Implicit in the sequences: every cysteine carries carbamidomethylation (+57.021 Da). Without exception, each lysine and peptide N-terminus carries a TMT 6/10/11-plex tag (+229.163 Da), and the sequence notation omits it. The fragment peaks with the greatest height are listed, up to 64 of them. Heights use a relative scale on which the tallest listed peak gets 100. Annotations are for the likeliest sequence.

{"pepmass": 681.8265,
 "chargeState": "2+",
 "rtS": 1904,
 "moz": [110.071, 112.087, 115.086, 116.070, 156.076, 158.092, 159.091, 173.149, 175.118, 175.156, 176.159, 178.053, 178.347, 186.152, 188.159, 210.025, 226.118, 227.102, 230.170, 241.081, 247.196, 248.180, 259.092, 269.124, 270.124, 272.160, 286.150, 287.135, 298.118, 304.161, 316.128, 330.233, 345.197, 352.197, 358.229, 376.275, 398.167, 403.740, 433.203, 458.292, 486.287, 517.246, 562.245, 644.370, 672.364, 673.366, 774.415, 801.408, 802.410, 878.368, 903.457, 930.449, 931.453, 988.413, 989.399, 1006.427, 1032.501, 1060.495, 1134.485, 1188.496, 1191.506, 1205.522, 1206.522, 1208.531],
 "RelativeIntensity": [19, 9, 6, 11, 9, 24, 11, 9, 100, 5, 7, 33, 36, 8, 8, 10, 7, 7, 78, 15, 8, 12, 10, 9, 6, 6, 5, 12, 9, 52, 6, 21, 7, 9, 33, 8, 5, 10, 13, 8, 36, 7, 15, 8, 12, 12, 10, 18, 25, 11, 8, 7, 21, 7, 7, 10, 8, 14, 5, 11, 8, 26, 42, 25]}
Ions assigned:
| m/z | ion |
|---|---|
| 175.12 | y1 |
| 304.16 | y2 |
| 433.20 | y3 |
| 562.25 | y4 |
| 358.23 | b1 |
| 486.29 | b2 |
| 672.36 | b3 |
| 801.41 | b4 |
| 930.45 | b5 |
| 158.09 | y1-NH3 |
| 286.15 | y2-H2O |
| 287.14 | y2-NH3 |
| 330.23 | a1 |
| 458.29 | a2 |
| 644.37 | a3 |
| 112.09 | imm. R-NH3 |
| 159.09 | imm. W |
| 230.17 | whole tag |
Best match: QQWEEEER
Confidence: 0.99
Modified residues: only the fixed ones
Elemental formula: C55[13C]4H88N15[15N]O21
Theoretical neutral mass: 1361.6414 Da
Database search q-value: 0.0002
Precursor neutral mass: 1361.638 Da
Order not shown by the fragments: none

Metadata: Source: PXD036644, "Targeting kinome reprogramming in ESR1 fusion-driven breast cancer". The study covers Homo sapiens and Mus musculus. Sample conditions: material: patient-derived xenograft tumor; clinical group: ER-positive breast cancer; fraction: 04. The digestion used trypsin. Mass spectrometer: LTQ Orbitrap. Fragmentation method: HCD.